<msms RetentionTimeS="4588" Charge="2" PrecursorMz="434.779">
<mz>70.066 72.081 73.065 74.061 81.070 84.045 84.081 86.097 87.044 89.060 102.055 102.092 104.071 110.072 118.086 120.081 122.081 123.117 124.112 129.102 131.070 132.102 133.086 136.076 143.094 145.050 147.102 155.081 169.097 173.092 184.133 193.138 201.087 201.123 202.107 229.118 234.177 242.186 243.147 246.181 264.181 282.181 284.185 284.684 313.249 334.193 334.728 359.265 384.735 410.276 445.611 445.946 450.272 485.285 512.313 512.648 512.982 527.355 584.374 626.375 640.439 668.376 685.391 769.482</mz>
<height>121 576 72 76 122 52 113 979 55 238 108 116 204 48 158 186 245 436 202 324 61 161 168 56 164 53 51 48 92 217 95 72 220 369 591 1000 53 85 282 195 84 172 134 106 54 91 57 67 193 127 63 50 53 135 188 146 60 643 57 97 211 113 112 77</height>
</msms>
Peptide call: VEIPALKV [0.99]
Modifications: none; Cleavages seen: 6 of 7; Protein: Selenocysteine-specific elongation factor (EEFSEC, P57772); Location: 256-263; Taxon: Homo sapiens; Observed mass: 867.543 Da
Annotated peaks: imm(P) (70.066), imm(V) (72.081), imm(E-H2O) (84.045), imm(K-NH3) (84.081), imm(L/I) (86.097), imm(E) (102.055), y1 (118.086), a2 (201.123), b2 (229.118), y2 (246.181), y5 2+ (264.181), int(IPA) (282.181), y3 (359.265), int(PALK) (410.276), y5 (527.355), y6 (640.439), y7 (769.482)

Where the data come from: The biological source of the sample is Homo sapiens. Conditions of this sample: strain: HMy2.C1R transfected with HLA-B*40:02; material: B lymphoblastoid cells; extract: HLA class I-bound peptides (W6/32 immunoaffinity, acid elution). Take into account that no protease digestion was applied to these peptides. Data were collected with HCD fragmentation on Q Exactive.